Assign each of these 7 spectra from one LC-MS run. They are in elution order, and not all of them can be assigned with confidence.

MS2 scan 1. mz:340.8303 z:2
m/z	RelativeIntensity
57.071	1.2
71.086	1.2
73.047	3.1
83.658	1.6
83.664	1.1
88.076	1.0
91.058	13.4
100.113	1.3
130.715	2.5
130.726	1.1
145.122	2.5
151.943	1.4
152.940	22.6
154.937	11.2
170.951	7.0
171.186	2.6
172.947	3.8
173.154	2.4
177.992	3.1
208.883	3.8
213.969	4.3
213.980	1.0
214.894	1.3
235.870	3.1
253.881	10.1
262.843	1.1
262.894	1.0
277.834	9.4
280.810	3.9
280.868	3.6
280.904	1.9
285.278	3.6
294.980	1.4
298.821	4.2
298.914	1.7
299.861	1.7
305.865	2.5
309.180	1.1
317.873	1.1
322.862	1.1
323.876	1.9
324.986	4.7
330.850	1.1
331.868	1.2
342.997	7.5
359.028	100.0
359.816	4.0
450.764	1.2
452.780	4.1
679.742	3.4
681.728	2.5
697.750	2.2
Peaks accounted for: nothing assigned
Suggested sequence: no reliable match
Observed mass: 679.646 Da

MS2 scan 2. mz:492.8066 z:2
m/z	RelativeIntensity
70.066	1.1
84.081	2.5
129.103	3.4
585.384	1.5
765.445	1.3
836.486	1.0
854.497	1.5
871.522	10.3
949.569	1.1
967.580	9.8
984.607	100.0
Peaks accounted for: b7-NH3 at 765.45 | b8-NH3 at 836.49 | p at 984.61 | imm K-NH3 at 84.08
Suggested sequence: AARQRKAAL
Confidence: toss-up
Observed mass: 983.599 Da

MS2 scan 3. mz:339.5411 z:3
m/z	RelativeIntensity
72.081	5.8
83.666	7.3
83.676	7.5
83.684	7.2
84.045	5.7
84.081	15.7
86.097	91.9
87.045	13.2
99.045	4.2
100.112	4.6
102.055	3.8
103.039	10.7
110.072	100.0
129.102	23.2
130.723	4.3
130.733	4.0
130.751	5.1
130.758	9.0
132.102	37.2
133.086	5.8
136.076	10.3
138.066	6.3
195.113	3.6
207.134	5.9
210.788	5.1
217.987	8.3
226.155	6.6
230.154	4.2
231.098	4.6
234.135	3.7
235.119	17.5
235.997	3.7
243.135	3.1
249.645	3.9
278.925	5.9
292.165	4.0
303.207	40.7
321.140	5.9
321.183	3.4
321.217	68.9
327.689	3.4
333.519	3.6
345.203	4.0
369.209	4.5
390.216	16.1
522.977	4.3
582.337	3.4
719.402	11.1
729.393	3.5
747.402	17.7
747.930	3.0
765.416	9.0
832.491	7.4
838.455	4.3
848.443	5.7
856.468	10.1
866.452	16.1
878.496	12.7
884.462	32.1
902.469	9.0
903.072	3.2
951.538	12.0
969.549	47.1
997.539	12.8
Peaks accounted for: nothing assigned
Suggested sequence: unassigned
Observed mass: 1015.601 Da

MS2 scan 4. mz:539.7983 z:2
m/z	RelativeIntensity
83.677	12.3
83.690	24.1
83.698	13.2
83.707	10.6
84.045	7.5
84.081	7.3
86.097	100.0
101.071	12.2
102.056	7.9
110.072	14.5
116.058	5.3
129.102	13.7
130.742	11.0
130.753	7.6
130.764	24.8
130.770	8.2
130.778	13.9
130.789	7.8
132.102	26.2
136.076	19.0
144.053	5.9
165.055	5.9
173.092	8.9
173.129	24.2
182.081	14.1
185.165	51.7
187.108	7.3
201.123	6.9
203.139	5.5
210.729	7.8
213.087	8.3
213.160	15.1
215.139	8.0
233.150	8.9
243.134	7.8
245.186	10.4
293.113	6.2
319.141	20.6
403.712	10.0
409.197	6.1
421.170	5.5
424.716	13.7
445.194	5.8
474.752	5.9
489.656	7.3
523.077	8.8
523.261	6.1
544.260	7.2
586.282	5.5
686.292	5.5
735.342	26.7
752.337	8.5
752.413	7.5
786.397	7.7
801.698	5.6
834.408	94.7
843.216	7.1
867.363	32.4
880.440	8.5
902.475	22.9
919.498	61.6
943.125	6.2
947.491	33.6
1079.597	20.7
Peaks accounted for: y1 +L at 132.10 | y2 +I at 245.19 | b4 at 523.26 | b6 +PD at 735.34 | b7 +V at 834.41 | b8 +I at 947.49 | b7-NH3^2 at 409.20 | a8 at 919.50 | imm E-H2O at 84.05 | imm K-NH3 at 84.08 | imm L/I at 86.10 | imm Q at 101.07 | imm E at 102.06 | imm H at 110.07
Suggested sequence: HEKQPDVIL
Confidence: toss-up
Observed mass: 1077.582 Da

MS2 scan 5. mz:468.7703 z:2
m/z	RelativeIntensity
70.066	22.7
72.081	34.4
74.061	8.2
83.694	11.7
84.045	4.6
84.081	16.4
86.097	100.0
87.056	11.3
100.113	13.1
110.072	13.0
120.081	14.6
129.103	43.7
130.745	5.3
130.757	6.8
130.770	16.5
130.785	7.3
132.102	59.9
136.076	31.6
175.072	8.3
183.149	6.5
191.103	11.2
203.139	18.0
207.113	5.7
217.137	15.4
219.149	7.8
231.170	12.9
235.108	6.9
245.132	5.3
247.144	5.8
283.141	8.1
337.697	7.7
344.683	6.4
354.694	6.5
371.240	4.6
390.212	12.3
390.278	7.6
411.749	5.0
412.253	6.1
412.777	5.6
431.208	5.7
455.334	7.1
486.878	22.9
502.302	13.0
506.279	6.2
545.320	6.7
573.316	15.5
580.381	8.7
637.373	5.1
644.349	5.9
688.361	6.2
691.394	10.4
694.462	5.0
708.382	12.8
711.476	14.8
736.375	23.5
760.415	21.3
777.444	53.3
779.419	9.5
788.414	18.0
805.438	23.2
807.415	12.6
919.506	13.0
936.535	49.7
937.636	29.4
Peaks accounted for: y1 +I at 132.10 | y2 +V at 231.17 | y5 +MKF at 637.37 | y7^2 +GK at 411.75 | b4 at 431.21 | b7 +KFV at 805.44 | b3-NH3 at 283.14 | b6-H2O at 688.36 | b6-H2O^2 at 344.68 | b7-NH3 at 788.41 | a1 at 87.06 | a7 at 777.44 | p at 936.54 | internal MKFV at 506.28 | imm V at 72.08 | imm K-NH3 at 84.08 | imm L/I at 86.10 | imm F at 120.08
Suggested sequence: NGKMKFVI
Confidence: very likely
Molecular formula: C43H73N11O10S
Intensity explained: 44%
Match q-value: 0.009
Source protein: Sterol-4-alpha-carboxylate 3-dehydrogenase, decarboxylating (NSDHL, Q15738)
Taxon: Homo sapiens
Observed mass: 935.526 Da

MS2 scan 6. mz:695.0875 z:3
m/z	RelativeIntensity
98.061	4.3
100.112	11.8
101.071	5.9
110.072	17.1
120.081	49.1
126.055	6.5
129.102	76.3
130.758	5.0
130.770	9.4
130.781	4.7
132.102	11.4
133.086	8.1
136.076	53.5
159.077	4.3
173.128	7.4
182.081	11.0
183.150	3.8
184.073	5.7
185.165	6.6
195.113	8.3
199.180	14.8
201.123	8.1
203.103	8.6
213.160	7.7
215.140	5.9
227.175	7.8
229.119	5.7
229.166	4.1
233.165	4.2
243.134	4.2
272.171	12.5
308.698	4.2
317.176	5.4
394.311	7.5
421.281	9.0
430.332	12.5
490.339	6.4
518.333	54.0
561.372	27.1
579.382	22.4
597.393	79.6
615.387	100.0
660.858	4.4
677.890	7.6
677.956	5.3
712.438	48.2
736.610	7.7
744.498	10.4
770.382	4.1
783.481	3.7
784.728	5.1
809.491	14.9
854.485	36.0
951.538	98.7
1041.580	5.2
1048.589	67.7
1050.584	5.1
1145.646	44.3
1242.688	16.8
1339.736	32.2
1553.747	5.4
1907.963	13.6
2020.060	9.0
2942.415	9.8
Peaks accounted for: y9 at 854.49 | y10 +P at 951.54 | y11 +P at 1048.59 | y12 +P at 1145.65 | y13 +P at 1242.69 | y14 +P at 1339.74 | b2 +LL at 227.18 | b4 +PP at 421.28 | b5 +P at 518.33 | b7 +LL at 744.50 | a2 at 199.18 | a5 at 490.34 | internal PPPLLP at 615.39
Suggested sequence: LLPPPLLPPPPPPANARLAAA
Confidence: very likely
Molecular formula: C100H163N25O23
Intensity explained: 42%
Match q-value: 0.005
Source protein: A disintegrin and metalloproteinase with thrombospondin motifs 2 (ADAMTS2, O95450)
Taxon: Homo sapiens
Observed mass: 2082.241 Da

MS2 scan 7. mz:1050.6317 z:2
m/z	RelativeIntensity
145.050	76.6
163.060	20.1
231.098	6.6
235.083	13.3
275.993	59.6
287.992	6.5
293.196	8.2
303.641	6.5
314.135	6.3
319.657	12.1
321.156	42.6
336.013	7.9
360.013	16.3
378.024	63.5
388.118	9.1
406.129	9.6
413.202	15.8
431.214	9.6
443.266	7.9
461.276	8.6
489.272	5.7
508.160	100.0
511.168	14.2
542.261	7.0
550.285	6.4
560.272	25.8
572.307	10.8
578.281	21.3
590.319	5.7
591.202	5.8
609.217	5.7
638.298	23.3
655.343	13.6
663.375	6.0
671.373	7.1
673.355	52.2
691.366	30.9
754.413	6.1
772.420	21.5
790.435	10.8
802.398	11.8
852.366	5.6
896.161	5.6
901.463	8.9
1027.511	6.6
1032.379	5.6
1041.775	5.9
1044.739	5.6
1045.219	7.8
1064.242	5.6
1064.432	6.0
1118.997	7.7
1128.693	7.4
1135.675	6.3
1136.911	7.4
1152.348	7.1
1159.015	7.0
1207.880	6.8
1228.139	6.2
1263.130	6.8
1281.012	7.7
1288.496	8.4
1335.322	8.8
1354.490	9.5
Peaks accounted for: nothing assigned
Suggested sequence: no confident match
Observed mass: 2099.249 Da

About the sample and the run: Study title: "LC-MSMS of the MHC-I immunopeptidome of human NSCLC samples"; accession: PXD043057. The sample under study is from Homo sapiens. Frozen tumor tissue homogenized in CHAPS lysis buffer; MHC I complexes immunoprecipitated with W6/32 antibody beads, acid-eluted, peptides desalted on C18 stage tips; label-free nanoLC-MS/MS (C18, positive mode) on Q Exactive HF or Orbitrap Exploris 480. Sample details: material: lung tumor tissue; clinical group: non-small cell lung carcinoma; extract: MHC class I immunoprecipitation (W6/32), eluted peptides. No digest: the peptides were measured without adding a protease.